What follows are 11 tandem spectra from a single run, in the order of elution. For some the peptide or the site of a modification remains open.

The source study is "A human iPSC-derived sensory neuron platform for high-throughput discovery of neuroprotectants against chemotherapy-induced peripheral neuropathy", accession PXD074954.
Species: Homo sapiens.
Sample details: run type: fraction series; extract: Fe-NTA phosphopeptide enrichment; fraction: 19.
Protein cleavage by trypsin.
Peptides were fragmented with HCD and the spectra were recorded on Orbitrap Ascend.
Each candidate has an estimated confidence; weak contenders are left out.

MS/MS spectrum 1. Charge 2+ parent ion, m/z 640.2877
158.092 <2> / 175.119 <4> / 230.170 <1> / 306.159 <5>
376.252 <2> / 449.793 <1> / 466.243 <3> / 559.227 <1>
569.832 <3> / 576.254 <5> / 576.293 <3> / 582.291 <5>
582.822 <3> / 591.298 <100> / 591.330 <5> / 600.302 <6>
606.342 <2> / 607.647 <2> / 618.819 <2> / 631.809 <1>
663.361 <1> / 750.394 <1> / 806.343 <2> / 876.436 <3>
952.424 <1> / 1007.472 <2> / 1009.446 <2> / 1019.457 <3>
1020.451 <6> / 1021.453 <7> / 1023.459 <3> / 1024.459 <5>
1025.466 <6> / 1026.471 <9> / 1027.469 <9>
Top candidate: [TMTpro]-ATEGSGS[Phospho]MR [95%]
Bonds covered: 6 of 8
Marked peaks: 158.092 is y1-NH3, 175.119 is y1, 306.159 is y2, 376.252 is b1, 576.254 is y6-H3PO4, 591.298 is precursor-H3PO4^2, 606.342 is b3, 663.361 is b4, 750.394 is b5, 806.343 is y8-H3PO4, 876.436 is b7-H3PO4, 1007.472 is b8-H3PO4

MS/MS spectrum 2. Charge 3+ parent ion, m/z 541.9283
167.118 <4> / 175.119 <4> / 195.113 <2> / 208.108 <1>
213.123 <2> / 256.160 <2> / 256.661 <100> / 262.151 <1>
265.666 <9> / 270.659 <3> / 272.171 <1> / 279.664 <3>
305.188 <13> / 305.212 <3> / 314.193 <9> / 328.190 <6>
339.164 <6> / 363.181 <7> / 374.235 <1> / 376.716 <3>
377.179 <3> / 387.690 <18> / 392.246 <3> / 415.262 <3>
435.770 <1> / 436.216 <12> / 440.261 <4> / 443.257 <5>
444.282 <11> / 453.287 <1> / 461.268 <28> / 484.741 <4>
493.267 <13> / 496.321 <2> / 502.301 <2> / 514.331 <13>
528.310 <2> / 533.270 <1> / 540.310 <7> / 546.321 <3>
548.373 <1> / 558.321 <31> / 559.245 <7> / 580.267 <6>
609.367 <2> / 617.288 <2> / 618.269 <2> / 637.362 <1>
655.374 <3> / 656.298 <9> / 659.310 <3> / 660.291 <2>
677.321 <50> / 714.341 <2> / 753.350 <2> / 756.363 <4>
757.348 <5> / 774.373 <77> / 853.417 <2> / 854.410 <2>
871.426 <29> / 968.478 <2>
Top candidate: [TMTpro]-SS[Phospho]PPPPPSGSSSR [95%]
Bonds covered: 10 of 12
Marked peaks: 167.118 is internal PP-CO, 175.119 is y1, 195.113 is internal PP, 262.151 is y2, 305.212 is whole tag, 339.164 is y7^2, 387.690 is y8^2, 392.246 is b1, 436.216 is y4, 461.268 is b2-H3PO4, 484.741 is y10^2, 533.270 is y11^2, 558.321 is b3-H3PO4, 559.245 is b2, 580.267 is y6, 655.374 is b4-H3PO4, 656.298 is b3, 659.310 is y7-H2O, 660.291 is y7-NH3, 677.321 is y7, 753.350 is b4, 756.363 is y8-H2O, 757.348 is y8-NH3, 774.373 is y8, 853.417 is y9-H2O, 871.426 is y9, 968.478 is y10

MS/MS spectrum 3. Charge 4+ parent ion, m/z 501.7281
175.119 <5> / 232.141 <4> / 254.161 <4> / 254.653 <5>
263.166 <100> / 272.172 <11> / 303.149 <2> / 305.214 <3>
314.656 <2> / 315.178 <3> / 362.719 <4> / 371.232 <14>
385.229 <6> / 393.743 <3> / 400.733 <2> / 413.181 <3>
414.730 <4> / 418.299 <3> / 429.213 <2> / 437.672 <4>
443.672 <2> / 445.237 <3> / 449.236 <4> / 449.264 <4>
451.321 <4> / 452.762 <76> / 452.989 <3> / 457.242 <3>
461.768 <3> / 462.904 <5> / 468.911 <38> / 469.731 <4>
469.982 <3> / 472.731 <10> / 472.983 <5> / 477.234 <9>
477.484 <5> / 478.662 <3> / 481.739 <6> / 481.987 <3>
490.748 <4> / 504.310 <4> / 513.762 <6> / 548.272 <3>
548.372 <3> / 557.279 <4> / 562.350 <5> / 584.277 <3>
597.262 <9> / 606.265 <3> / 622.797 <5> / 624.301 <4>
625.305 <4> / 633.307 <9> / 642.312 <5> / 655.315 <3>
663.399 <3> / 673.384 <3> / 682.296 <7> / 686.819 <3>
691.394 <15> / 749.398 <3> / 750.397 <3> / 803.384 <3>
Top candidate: [TMTpro]-LSGEHS[Phospho]ESST[Phospho]PRPR [75%]; else [TMTpro]-LSGEHS[Phospho]ESS[Phospho]TPRPR [10%]; else [TMTpro]-LSGEHSES[Phospho]ST[Phospho]PRPR [5%]
Localization is not certain.
Marked peaks (best match): 175.119 is y1, 254.161 is y2-H2O, 254.653 is y4-NH3^2, 263.166 is y4^2, 272.172 is y2, 305.214 is whole tag, 414.730 is b5^2, 418.299 is b1, 449.236 is b6-H3PO4^2, 477.234 is precursor-H3PO4^4, 477.484 is precursor-H3PO4^4 13C, 513.762 is b7-H3PO4^2, 557.279 is b8-H3PO4^2, 562.350 is b3, 597.262 is b8-H2O^2, 606.265 is b8^2, 663.399 is a4, 673.384 is b4-H2O, 691.394 is b4

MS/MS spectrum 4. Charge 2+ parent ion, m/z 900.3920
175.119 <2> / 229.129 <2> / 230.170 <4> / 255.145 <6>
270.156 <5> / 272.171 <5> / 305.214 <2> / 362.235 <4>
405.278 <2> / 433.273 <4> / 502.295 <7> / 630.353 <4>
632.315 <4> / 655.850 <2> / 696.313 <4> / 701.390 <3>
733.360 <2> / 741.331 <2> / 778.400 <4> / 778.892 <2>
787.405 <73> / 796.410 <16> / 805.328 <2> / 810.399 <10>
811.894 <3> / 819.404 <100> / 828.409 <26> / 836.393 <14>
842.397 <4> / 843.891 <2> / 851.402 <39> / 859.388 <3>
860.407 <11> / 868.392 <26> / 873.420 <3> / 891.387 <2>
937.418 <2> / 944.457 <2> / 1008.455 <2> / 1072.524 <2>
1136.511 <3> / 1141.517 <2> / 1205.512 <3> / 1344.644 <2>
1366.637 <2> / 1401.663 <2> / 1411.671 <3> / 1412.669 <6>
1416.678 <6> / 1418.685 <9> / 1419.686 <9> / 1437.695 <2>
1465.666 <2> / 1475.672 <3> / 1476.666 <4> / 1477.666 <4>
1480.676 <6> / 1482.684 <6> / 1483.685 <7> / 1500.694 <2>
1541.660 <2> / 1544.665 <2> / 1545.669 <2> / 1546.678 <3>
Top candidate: [TMTpro]-GAS[Phospho]QAGM[Oxidation]TGYGM[Oxidation]PR [98%]
Bonds covered: 5 of 13
Marked peaks: 175.119 is y1, 255.145 is y2-NH3, 272.171 is y2, 305.214 is whole tag, 362.235 is b1, 405.278 is a2, 433.273 is b2, 502.295 is b3-H3PO4, 630.353 is b4-H3PO4, 632.315 is y6-CH4SO, 696.313 is y6, 701.390 is b5-H3PO4, 733.360 is y7-CH4SO, 851.402 is precursor-H3PO4^2, 868.392 is precursor-CH4SO^2, 891.387 is precursor-H2O^2, 937.418 is y9-CH4SO, 1008.455 is y10-CH4SO, 1136.511 is y11-CH4SO

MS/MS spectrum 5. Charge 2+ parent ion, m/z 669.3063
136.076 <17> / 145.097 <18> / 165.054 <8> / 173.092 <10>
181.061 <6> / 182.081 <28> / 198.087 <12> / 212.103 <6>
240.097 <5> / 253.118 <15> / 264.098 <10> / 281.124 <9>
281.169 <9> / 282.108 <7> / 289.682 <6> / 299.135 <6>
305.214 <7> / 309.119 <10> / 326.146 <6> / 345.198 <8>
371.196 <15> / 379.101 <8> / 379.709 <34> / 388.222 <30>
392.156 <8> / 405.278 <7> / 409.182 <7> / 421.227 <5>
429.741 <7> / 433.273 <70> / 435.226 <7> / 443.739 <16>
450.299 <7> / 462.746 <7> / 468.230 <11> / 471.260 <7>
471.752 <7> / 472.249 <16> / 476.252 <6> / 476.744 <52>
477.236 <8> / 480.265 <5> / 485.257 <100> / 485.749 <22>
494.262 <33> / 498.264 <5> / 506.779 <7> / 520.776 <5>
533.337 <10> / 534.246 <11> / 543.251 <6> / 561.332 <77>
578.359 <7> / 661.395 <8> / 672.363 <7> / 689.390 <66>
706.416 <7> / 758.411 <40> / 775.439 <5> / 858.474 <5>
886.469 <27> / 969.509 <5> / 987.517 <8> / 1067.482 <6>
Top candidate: [TMTpro]-QQQS[Phospho]QTAY [99%]
Bonds covered: 5 of 7
Marked peaks: 136.076 is Imm-Y, 182.081 is y1, 253.118 is y2, 305.214 is whole tag, 405.278 is a1, 433.273 is b1, 533.337 is a2, 561.332 is b2, 661.395 is a3, 672.363 is b3-NH3, 689.390 is b3, 758.411 is b4-H3PO4, 886.469 is b5-H3PO4, 987.517 is b6-H3PO4, 1067.482 is b6-H2O

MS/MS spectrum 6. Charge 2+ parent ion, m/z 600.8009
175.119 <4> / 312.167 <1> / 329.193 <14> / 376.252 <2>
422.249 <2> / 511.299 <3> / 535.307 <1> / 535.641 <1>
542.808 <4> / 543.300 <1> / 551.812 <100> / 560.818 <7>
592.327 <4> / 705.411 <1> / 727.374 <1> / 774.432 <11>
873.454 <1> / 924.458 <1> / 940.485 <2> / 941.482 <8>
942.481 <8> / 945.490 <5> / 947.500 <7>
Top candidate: [TMTpro]-ASELS[Phospho]PGR [99%]
Bonds covered: 5 of 7
Marked peaks: 175.119 is y1, 312.167 is y3-NH3, 329.193 is y3, 376.252 is b1, 511.299 is y5-H3PO4, 551.812 is precursor-H3PO4^2, 592.327 is b3, 705.411 is b4, 727.374 is y7-H3PO4, 774.432 is b5-H3PO4

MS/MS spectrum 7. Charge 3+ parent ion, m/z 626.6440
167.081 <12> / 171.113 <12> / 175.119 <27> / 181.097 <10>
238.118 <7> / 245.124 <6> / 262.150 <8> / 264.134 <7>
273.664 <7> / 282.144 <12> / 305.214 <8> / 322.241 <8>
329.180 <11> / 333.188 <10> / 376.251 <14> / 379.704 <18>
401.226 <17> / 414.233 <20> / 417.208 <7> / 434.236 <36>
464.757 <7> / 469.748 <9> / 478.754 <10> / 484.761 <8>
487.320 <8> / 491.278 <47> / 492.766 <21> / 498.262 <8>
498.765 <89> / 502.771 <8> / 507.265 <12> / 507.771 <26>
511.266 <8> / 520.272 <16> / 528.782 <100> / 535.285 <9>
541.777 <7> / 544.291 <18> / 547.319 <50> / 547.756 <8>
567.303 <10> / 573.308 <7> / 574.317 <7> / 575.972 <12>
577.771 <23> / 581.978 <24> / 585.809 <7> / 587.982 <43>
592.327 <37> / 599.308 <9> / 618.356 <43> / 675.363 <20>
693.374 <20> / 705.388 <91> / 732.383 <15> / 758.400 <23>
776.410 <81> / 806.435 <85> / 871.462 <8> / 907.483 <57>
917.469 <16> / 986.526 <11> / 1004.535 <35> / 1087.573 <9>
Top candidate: [TMTpro]-ADTTT[Phospho]PTTSAITASR [99%]
Bonds covered: 14 of 14
Marked peaks: 175.119 is y1, 245.124 is y2-NH3, 262.150 is y2, 305.214 is whole tag, 333.188 is y3, 376.251 is b1, 417.208 is y4-NH3, 434.236 is y4, 491.278 is b2, 502.771 is y10^2, 544.291 is y11-H3PO4^2, 547.319 is y5, 574.317 is b3-H2O, 592.327 is b3, 618.356 is y6, 675.363 is b4-H2O, 693.374 is b4, 705.388 is y7, 776.410 is b5-H3PO4, 806.435 is y8, 907.483 is y9, 986.526 is y10-H2O, 1004.535 is y10, 1087.573 is y11-H3PO4

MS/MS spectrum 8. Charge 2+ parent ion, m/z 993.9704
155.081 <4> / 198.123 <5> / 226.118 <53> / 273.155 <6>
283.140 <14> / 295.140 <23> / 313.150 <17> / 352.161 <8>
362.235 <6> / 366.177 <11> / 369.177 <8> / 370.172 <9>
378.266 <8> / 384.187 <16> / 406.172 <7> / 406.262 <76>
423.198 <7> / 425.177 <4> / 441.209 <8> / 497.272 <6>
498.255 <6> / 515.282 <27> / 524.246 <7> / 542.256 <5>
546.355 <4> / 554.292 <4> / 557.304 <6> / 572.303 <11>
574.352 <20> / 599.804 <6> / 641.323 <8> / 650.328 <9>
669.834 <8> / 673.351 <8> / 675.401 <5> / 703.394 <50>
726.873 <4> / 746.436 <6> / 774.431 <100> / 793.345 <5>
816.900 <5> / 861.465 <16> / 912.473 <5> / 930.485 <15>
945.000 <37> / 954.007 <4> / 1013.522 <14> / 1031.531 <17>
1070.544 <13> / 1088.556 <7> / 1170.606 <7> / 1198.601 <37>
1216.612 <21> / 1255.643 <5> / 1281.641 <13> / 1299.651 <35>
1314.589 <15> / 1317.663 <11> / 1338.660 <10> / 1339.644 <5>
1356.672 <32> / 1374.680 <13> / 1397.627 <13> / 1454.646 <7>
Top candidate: [TMTpro]-TPAEASS[Phospho]TGQTGPQSAL [85%]; else [TMTpro]-TPAEASST[Phospho]GQTGPQSAL [15%]
Localization is not certain.
Bonds covered: 8 of 16
Marked peaks (best match): 155.081 is internal GP, 198.123 is internal PQ-CO, 226.118 is internal PQ, 283.140 is internal GPQ, 295.140 is internal PQS-H2O, 313.150 is internal PQS, 369.177 is internal PAEA, 370.172 is internal GPQS, 378.266 is a1, 384.187 is internal QTGP, 406.262 is b1, 497.272 is y5-H2O, 498.255 is y5-NH3, 515.282 is y5, 546.355 is a3, 554.292 is y6-H2O, 572.303 is y6, 574.352 is b3, 673.351 is y7, 675.401 is a4, 703.394 is b4, 746.436 is a5, 774.431 is b5, 861.465 is b6, 930.485 is b7-H3PO4, 1031.531 is b8-H3PO4, 1088.556 is b9-H3PO4, 1216.612 is b10-H3PO4, 1314.589 is b10, 1317.663 is b11-H3PO4, 1374.680 is b12-H3PO4, 1397.627 is b11-H2O, 1454.646 is b12-H2O

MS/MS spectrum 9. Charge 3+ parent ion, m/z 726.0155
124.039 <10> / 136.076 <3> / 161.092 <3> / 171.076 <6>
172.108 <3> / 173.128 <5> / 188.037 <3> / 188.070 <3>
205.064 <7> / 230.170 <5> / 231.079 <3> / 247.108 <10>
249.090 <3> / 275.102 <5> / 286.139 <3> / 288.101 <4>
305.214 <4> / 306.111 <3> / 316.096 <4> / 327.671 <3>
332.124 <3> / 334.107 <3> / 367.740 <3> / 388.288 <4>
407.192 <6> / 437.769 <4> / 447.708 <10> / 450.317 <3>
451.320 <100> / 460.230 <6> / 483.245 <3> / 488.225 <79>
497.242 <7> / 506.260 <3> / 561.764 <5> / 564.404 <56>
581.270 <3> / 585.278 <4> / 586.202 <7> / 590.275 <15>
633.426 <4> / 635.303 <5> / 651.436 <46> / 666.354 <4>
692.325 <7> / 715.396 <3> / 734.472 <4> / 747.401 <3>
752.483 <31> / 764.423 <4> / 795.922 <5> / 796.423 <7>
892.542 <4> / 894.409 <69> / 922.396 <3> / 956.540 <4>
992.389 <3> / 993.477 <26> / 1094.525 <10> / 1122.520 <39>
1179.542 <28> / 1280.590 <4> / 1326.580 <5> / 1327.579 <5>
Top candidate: [Acetyl]-S[Phospho]YGRPPPDVEGM[Oxidation]TSLK[TMTpro] [99%]
Bonds covered: 8 of 15
Marked peaks: 136.076 is Imm-Y, 205.064 is internal GM[Oxidation], 231.079 is internal M[Oxidation]T-H2O, 249.090 is internal M[Oxidation]T, 275.102 is b2-H3PO4, 286.139 is internal VEG, 288.101 is internal GM[Oxidation]T-H2O, 305.214 is whole tag, 306.111 is internal GM[Oxidation]T, 316.096 is internal EGM[Oxidation]-H2O, 332.124 is b3-H3PO4, 334.107 is internal EGM[Oxidation], 367.740 is y4-H2O^2, 407.192 is internal PPPD, 447.708 is b8-H3PO4^2, 451.320 is y1, 488.225 is b4-H3PO4, 497.242 is b9-H3PO4^2, 506.260 is internal PPPDV, 561.764 is b10-H3PO4^2, 564.404 is y2, 585.278 is b5-H3PO4, 586.202 is b4, 590.275 is b11-H3PO4^2, 633.426 is y3-H2O, 635.303 is internal PPPDVE, 651.436 is y3, 715.396 is y11-CH4SO^2, 734.472 is y4-H2O, 747.401 is y11^2, 752.483 is y4, 795.922 is y12^2, 796.423 is y12^2 13C, 892.542 is y6-CH4SO, 894.409 is b8-H3PO4, 956.540 is y6, 992.389 is b8, 993.477 is b9-H3PO4, 1122.520 is b10-H3PO4, 1179.542 is b11-H3PO4, 1326.580 is b12-H3PO4, 1327.579 is b12-H3PO4 13C

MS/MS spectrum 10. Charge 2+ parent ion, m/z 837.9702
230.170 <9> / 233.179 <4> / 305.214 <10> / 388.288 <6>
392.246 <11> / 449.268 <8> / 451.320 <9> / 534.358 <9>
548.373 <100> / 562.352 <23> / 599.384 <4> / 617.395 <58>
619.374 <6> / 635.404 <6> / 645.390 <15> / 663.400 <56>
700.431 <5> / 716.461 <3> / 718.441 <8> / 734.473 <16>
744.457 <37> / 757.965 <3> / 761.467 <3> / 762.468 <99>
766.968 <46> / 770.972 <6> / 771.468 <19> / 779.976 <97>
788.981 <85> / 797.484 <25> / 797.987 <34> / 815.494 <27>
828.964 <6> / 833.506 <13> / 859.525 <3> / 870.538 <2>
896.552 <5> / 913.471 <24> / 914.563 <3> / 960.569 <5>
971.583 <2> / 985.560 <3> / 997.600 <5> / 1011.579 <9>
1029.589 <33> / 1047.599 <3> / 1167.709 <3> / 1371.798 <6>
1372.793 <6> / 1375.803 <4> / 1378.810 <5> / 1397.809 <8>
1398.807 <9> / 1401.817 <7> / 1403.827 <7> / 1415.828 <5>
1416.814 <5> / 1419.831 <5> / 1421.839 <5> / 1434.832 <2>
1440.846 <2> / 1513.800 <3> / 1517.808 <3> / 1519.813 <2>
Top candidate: [TMTpro]-SGLTVPTS[Phospho]PK[TMTpro] [90%]; else [TMTpro]-SGLTVPT[Phospho]SPK[TMTpro] [5%]
Localization is not certain.
Bonds covered: 9 of 9
Marked peaks (best match): 305.214 is whole tag, 392.246 is b1, 449.268 is b2, 451.320 is y1, 534.358 is a3, 548.373 is y2, 562.352 is b3, 617.395 is y3-H3PO4, 635.404 is a4, 645.390 is b4-H2O, 663.400 is b4, 718.441 is y4-H3PO4, 734.473 is a5, 744.457 is b5-H2O, 762.468 is b5, 788.981 is precursor-H3PO4^2, 815.494 is y5-H3PO4, 828.964 is precursor-H2O^2, 859.525 is b6, 913.471 is y5, 914.563 is y6-H3PO4, 960.569 is b7, 1029.589 is b8-H3PO4

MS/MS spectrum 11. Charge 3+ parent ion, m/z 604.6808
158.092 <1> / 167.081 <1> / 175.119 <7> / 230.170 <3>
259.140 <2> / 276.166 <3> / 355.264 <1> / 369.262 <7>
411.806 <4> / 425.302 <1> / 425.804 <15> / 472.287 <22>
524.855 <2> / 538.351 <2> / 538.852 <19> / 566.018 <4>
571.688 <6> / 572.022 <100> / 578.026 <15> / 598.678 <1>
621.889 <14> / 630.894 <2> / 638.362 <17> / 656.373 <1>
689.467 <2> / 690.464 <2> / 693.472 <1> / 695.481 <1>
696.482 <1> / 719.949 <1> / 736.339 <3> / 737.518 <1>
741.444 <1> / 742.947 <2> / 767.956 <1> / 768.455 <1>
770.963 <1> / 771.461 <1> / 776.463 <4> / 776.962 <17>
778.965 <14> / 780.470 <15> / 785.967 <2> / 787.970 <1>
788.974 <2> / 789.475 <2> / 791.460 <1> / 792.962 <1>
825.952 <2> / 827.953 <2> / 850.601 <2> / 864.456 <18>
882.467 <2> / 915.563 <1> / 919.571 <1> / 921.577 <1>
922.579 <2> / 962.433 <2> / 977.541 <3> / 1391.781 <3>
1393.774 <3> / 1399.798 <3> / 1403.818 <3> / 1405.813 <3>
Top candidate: [TMTpro]-K[TMTpro]IPEPS[Phospho]PVTR [99%]
Bonds covered: 6 of 9
Marked peaks: 158.092 is y1-NH3, 175.119 is y1, 259.140 is y2-NH3, 276.166 is y2, 369.262 is b1^2, 425.804 is b2^2, 472.287 is y4, 538.852 is b4^2, 572.022 is precursor-H3PO4^3, 598.678 is precursor-H2O^3, 621.889 is b6-H3PO4^2, 638.362 is y6-H3PO4, 719.949 is b8-H3PO4^2, 736.339 is y6, 737.518 is b1, 850.601 is b2, 864.456 is y8-H3PO4, 962.433 is y8, 977.541 is y9-H3PO4